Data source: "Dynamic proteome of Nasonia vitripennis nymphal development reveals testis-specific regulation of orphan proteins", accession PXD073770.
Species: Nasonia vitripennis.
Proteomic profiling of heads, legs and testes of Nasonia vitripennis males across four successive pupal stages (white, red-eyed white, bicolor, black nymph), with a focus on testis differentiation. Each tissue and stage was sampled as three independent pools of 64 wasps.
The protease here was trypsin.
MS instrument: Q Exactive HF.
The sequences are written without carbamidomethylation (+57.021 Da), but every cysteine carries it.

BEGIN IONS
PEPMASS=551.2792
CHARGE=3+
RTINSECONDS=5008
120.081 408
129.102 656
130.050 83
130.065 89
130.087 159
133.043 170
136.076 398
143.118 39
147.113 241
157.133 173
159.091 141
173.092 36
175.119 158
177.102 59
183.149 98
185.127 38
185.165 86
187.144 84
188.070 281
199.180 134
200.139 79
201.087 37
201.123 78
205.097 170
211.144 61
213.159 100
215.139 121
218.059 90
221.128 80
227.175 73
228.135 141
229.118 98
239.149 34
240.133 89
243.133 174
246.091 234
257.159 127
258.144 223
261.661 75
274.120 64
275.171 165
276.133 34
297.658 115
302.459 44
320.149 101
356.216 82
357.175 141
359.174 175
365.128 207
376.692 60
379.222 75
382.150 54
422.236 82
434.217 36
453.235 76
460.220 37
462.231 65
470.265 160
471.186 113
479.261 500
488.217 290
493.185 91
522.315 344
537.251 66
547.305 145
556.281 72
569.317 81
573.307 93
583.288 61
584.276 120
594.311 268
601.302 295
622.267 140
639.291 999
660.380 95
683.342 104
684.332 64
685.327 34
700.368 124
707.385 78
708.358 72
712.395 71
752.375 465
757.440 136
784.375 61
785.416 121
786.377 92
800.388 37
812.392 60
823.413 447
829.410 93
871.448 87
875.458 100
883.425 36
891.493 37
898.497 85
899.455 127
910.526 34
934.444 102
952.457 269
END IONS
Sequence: MNLELVEALCGFQK
P(correct): 0.99
Modifications: only the fixed ones
Molecular formula: C72H118N18O22S2
Matched intensity: 67%
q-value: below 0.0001
Organism: Nasonia vitripennis
Peak assignments: 120.08 is F immonium | 129.10 is y1-H2O+ | 130.09 is y1-NH3+ | 133.04 is C(cam) immonium | 147.11 is y1+ | 157.13 is internal AL-CO | 173.09 is internal EA-CO | 177.10 is internal GF-CO | 185.13 is internal AL | 185.17 is internal LV-CO | 200.14 is internal NL-CO | 201.09 is internal EA | 201.12 is internal VE-CO | 205.10 is internal GF | 213.16 is internal LV | 215.14 is internal LE-CO | 218.06 is internal CG | 228.14 is internal NL | 229.12 is internal VE | 240.13 is y4++ | 243.13 is internal LE | 246.09 is b2+ | 257.16 is y2-H2O+ | 258.14 is y2-NH3+ | 274.12 is internal LC | 275.17 is y2+ | 276.13 is internal FQ | 320.15 is y5++ | 356.22 is internal LEL | 357.18 is internal NLE | 359.17 is b3+ | 365.13 is internal CGF | 376.69 is y6++ | 422.24 is y3+ | 460.22 is a4+ | 462.23 is y4-NH3+ | 471.19 is b4-NH3+ | 479.26 is y4+ | 488.22 is b4+ | 493.19 is internal CGFQ | 573.31 is a5+ | 583.29 is b5-H2O+ | 584.28 is b5-NH3+ | 601.30 is b5+ | 622.27 is y5-NH3+ | 639.29 is y5+ | 683.34 is b6-NH3+ | 700.37 is b6+ | 752.38 is y6+ | 812.39 is b7-NH3+ | 823.41 is y7+ | 829.41 is b7+ | 883.43 is b8-NH3+ | 934.44 is y8-H2O+ | 952.46 is y8+